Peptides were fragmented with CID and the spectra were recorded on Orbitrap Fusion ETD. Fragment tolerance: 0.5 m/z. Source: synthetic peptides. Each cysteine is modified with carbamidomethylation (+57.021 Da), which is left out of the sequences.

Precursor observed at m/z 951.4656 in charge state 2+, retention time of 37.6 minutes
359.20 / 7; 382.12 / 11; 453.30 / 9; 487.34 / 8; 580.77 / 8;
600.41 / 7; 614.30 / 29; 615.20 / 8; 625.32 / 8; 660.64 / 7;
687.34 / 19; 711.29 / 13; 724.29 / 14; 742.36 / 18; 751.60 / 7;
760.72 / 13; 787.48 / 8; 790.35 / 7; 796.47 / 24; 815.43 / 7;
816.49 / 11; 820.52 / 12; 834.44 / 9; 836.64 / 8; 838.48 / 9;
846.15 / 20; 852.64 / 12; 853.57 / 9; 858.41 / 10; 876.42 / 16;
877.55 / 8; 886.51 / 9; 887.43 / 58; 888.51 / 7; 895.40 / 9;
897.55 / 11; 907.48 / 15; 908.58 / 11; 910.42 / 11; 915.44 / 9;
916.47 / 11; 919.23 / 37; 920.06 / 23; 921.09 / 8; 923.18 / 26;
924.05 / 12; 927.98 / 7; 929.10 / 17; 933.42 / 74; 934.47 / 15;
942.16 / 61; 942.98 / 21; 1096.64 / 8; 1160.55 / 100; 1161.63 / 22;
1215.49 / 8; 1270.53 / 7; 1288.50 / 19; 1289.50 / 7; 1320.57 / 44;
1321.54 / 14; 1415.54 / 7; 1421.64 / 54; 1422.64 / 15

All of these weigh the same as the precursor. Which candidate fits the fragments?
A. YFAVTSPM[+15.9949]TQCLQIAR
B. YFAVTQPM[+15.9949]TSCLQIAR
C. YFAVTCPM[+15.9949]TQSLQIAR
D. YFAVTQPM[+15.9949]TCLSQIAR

C - YFAVTCPM[+15.9949]TQSLQIAR. Matched b and y ions: 12 for A, 11 for B, 18 for C and 12 for D.

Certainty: very strong, 99%
Marked peaks:
m/z 359.20: y3
m/z 487.34: y4
m/z 600.41: y5
m/z 687.34: y6
m/z 815.43: y7
m/z 916.47: y8
m/z 1160.55: y10
m/z 580.77: y10^2+
m/z 1320.57: y11
m/z 660.64: y11^2+
m/z 1421.64: y12
m/z 711.29: y12^2+
m/z 796.47: y14^2+
m/z 382.12: b3
m/z 742.36: b6
m/z 1215.49: b10
m/z 1415.54: b12
m/z 787.48: y14-H2O^2+
m/z 724.29: b6-H2O
m/z 942.16: parent-H2O^2+
m/z 1161.63: y10 M+1
m/z 1321.54: y11 M+1
m/z 1422.64: y12 M+1